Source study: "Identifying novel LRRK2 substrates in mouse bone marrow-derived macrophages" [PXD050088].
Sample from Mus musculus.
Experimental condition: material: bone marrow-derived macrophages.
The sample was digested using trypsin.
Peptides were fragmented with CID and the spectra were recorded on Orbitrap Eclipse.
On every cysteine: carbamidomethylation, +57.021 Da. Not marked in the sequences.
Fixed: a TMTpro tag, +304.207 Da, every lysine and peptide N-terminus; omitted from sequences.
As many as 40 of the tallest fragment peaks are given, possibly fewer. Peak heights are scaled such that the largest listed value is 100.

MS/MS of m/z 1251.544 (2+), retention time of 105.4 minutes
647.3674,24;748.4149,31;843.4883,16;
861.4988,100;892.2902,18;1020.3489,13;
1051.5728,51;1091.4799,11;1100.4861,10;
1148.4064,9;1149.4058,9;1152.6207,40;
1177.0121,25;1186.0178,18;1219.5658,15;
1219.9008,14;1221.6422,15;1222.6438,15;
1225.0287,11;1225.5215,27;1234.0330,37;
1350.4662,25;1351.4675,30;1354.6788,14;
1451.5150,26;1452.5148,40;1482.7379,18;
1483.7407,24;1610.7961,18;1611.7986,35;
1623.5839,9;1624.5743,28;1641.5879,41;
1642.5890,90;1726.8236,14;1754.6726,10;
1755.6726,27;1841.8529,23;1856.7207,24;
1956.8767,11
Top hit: DNLTLW[+3.9949]TSDQQDDDGGEGNN
Probability correct: 40%
Explained peaks: 892.2902 = y9, 1020.3489 = y10, 1148.4064 = y11, 1350.4662 = y13, 1451.5150 = y14, 1641.5879 = y15, 1754.6726 = y16, 647.3674 = b3, 748.4149 = b4, 861.4988 = b5, 1051.5728 = b6, 1152.6207 = b7, 1354.6788 = b9, 1482.7379 = b10, 1610.7961 = b11, 1623.5839 = y15-H2O, 1624.5743 = y15-NH3, 843.4883 = b5-H2O, 1221.6422 = b8-H2O, 1149.4058 = y11 iso1, 1222.6438 = b8-H2O iso1, 1351.4675 = y13 iso1, 1452.5148 = y14 iso1, 1483.7407 = b10 iso1